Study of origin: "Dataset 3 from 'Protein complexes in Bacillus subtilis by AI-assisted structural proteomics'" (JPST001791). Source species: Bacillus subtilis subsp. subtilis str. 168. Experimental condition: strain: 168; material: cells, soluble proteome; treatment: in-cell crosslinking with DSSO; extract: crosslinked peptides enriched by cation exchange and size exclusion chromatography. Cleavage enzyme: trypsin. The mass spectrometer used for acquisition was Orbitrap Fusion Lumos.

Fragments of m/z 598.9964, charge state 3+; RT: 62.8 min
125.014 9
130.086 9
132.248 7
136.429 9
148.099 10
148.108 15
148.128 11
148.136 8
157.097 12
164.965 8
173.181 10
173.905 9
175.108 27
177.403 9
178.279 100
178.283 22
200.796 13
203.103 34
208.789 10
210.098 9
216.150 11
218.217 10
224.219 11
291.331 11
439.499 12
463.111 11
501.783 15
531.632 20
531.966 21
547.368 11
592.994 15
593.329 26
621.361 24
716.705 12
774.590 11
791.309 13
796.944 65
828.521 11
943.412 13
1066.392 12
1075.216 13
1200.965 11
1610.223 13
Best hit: TTPIHVGSPNGILDFVK - weak
Measured neutral mass: 1793.967 Da
Annotated peaks:
mz,ion
621.36,y5
501.78,y9^2
796.94,y15^2
531.63,y15^3
203.10,b2 +TT
130.09,y1-NH3
175.11,a2
592.99,parent-H2O^3
593.33,parent-NH3^3
531.97,y15^3 iso1